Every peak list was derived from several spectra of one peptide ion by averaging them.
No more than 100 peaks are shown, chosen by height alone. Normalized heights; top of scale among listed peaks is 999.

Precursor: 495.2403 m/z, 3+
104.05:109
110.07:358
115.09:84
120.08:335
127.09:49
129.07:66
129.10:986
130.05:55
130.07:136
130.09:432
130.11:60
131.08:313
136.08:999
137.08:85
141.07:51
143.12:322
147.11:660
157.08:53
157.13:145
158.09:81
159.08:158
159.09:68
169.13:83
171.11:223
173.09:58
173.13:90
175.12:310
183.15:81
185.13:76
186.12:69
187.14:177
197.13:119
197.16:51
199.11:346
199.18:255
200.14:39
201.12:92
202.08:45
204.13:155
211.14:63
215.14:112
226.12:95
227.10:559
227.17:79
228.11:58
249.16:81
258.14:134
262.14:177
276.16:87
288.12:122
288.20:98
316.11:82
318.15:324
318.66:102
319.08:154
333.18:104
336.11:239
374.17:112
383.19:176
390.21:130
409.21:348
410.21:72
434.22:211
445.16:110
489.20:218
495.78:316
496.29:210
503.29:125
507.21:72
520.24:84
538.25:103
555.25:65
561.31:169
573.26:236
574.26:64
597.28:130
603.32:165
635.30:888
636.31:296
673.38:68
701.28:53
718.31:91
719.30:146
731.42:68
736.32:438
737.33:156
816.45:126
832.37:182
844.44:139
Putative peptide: KNNSEYIPEFDK
Conf.: 99%
Theoretical neutral mass: 1482.6991 Da; Bond coverage: 7 of 11; Species: Escherichia coli; Order not fixed by the main ion series: K1-E5
Fragment annotation:
* 136.08 = immonium Y
* 129.10 = y1-H2O
* 635.30 = y5
* 147.11 = y1
* 736.32 = b6
* 130.09 = y1-NH3
* 409.21 = y3
* 120.08 = immonium F
* 318.15 = y5(2+)
* 636.31 = y5 isotope
* 573.26 = b5
* 489.20 = int PEFD
* 262.14 = y2
* 737.33 = b6 isotope
* 719.30 = b6-NH3
* 374.17 = int PEF
* 538.25 = y4
* 318.66 = y5(2+) isotope
* 226.12 = b2-NH3
* 718.31 = b6-H2O
* 137.08 = immonium Y isotope
* 520.24 = y4-H2O
* 410.21 = y3 isotope
* 555.25 = b5-H2O
* 574.26 = b5 isotope

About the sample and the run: The sample analysed here came from Escherichia coli. Spectra were acquired by HCD fragmentation.